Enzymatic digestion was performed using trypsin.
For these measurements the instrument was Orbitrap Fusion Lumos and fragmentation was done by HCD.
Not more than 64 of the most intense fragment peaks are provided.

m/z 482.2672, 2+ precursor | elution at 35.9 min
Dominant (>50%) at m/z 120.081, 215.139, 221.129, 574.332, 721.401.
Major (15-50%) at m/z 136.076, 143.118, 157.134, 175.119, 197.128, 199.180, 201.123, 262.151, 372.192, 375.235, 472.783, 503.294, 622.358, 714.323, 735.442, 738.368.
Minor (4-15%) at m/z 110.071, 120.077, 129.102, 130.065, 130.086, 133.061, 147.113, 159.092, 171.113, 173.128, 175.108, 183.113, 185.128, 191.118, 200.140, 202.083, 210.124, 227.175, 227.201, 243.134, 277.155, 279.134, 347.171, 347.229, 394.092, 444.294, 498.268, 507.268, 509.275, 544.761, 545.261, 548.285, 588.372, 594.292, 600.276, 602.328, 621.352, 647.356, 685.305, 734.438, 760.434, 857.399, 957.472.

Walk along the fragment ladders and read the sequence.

Taking the precursor at m/z 482.2672 with its charge of 2+, we get a neutral mass of 962.520 Da.

y series, C-terminal residue first, counted from water plus a proton (19.018):
y1 175.119: +156.101 = R
y2 262.151: +87.032 = S
y3 375.235: +113.084 = L/I
y4 503.294: +128.059 = Q
y5 574.332: +71.038 = A
y6 721.401: +147.069 = F
From the final y ion to the full peptide (MH+): 242.13 = possibly E + L/I, or K + N (order not shown)

Reading, N- to C-terminus: <gap 242.13>FAQLSR (unresolved stretches are given as masses). Any L could be I.

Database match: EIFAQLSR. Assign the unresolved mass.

EI weighs 242.127, for the gap of 242.13.
Calculated mass 962.519 Da; observed 962.520 Da.

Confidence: 0.99
Peak annotations:
| m/z | ion |
|---|---|
| 175.119 | y1 |
| 262.151 | y2 |
| 375.235 | y3 |
| 503.294 | y4 |
| 574.332 | y5 |
| 721.401 | y6 |
| 243.134 | b2 |
| 372.192 | b3-H2O |
| 215.139 | a2 |
| 347.171 | int FAQ |
| 120.081 | imm(F) |